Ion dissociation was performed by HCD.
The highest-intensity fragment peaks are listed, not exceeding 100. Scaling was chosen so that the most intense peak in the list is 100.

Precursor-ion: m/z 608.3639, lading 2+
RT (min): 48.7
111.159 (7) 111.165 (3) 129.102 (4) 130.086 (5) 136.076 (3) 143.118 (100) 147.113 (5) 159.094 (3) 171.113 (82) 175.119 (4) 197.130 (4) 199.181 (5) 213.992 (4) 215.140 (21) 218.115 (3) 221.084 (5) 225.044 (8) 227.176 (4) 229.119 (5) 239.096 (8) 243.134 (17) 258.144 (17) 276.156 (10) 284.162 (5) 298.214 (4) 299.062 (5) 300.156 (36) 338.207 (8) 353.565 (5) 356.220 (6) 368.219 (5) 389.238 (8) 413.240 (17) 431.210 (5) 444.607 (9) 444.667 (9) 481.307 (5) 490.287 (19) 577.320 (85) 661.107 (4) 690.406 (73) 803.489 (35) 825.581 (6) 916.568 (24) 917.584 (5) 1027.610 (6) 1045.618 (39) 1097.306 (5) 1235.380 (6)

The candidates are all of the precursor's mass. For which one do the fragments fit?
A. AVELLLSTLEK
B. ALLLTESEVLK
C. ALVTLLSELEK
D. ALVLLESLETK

Answer: A (AVELLLSTLEK). Looking at matched b and y ions, we get 12 for A, 2 for B, 3 for C and 3 for D.

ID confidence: secure
Ion assignments: 143.118 (a2), 577.320 (y5), 171.113 (b2), 690.406 (y6), 1045.618 (y9), 300.156 (b3), 803.489 (y7), 916.568 (y8), 215.140 (internal-TL), 490.287 (y4), 258.144 (y2-H2O), 413.240 (b4), 243.134 (internal-EL), 276.156 (y2), 338.207 (internal-ELL-H2O), 389.238 (y3), 356.220 (internal-ELL), 1027.610 (y9-H2O), 130.086 (y1-NH3), 147.113 (y1), 199.181 (internal-LL-CO), 229.119 (internal-VE), 197.130 (internal-TL-H2O), 227.176 (internal-LL), 129.102 (y1-H2O)